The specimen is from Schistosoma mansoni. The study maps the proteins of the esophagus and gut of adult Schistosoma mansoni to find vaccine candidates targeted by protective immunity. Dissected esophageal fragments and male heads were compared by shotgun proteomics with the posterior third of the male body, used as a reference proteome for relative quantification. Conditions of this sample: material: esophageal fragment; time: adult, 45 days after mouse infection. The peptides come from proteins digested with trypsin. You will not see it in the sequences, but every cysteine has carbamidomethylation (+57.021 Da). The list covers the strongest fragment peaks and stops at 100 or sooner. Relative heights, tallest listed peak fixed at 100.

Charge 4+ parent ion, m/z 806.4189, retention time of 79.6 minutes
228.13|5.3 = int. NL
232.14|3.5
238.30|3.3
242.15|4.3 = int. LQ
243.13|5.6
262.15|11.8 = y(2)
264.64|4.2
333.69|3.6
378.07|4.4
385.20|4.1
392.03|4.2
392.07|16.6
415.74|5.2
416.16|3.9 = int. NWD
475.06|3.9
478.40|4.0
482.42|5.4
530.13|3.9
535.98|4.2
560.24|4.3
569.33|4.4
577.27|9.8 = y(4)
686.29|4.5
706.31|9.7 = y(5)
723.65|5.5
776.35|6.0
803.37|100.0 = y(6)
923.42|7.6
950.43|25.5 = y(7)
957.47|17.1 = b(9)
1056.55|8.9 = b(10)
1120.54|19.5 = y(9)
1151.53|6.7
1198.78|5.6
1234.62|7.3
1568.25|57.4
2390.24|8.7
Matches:
1. GKNWDLSGVVLQSYLSKNLGIFPEWESR, highly likely
PTMs: none; Calculated mass: 3221.6509 Da; Error: -1.4 ppm; Explained intensity: 53%; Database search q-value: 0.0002; Source protein: Glycogen debranching enzyme (A0A3Q0KC14); Protein positions: 144-171; Species: Schistosoma mansoni; Observed mass: 3221.646 Da